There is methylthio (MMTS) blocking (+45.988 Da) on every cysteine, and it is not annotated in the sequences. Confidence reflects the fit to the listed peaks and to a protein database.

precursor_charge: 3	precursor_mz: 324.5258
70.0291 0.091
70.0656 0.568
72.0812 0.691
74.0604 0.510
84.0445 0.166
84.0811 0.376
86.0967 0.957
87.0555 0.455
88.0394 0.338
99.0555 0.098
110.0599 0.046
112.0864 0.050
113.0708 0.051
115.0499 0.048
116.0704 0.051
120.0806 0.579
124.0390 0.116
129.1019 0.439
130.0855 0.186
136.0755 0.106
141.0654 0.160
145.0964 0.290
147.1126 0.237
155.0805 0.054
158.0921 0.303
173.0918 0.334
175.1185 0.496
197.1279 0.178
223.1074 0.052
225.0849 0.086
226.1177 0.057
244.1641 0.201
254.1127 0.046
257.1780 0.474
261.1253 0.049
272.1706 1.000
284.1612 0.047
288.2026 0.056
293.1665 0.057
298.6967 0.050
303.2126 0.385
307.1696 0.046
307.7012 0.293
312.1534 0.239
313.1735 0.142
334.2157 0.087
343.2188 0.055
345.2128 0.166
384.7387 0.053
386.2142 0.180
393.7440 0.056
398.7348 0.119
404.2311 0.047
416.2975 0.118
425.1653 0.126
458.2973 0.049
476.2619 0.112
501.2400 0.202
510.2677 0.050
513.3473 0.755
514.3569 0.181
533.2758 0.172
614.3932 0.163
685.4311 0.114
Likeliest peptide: NATATPIKR (99%)
Modified residues: none | Chemical formula: C41H74N14O13 | Precursor mass error: -0.4 ppm | Matched intensity: 45% | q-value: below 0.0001 | Protein's organism: Saccharomyces cerevisiae | Neutral mass: 970.556 Da | Residues whose order the peaks leave open: N1-A2
Ions assigned:
70.0291 0.091 (?)
70.0656 0.568 (immonium P)
72.0812 0.691 (?)
74.0604 0.510 (immonium T)
84.0445 0.166 (?)
84.0811 0.376 (immonium K-NH3)
86.0967 0.957 (immonium L/I)
87.0555 0.455 (a1)
88.0394 0.338 (?)
99.0555 0.098 (?)
110.0599 0.046 (?)
112.0864 0.050 (immonium R-NH3)
113.0708 0.051 (?)
115.0499 0.048 (?)
116.0704 0.051 (?)
120.0806 0.579 (?)
124.0390 0.116 (?)
129.1019 0.439 (?)
130.0855 0.186 (?)
136.0755 0.106 (?)
141.0654 0.160 (?)
145.0964 0.290 (?)
147.1126 0.237 (?)
155.0805 0.054 (?)
158.0921 0.303 (a2)
173.0918 0.334 (?)
175.1185 0.496 (y1)
197.1279 0.178 (?)
223.1074 0.052 (?)
225.0849 0.086 (?)
226.1177 0.057 (?)
244.1641 0.201 (?)
254.1127 0.046 (?)
257.1780 0.474 (y4++)
261.1253 0.049 (?)
272.1706 1.000 (?)
284.1612 0.047 (?)
288.2026 0.056 (?)
293.1665 0.057 (?)
298.6967 0.050 (y5-H2O++)
303.2126 0.385 (y2)
307.1696 0.046 (?)
307.7012 0.293 (y5++)
312.1534 0.239 (?)
313.1735 0.142 (?)
334.2157 0.087 (y6-H2O++)
343.2188 0.055 (y6++)
345.2128 0.166 (?)
384.7387 0.053 (y7-H2O++)
386.2142 0.180 (?)
393.7440 0.056 (y7++)
398.7348 0.119 (?)
404.2311 0.047 (?)
416.2975 0.118 (y3)
425.1653 0.126 (?)
458.2973 0.049 (?)
476.2619 0.112 (?)
501.2400 0.202 (?)
510.2677 0.050 (?)
513.3473 0.755 (y4)
514.3569 0.181 (?)
533.2758 0.172 (?)
614.3932 0.163 (y5)
685.4311 0.114 (y6)

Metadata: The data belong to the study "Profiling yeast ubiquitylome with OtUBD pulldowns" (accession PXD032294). Origin (species): Saccharomyces cerevisiae. Sample conditions: material: whole cell lysate, affinity pulldown eluate; medium: YPD; time: mid-exponential phase. Protein digestion was performed with trypsin. Data were collected on Q Exactive.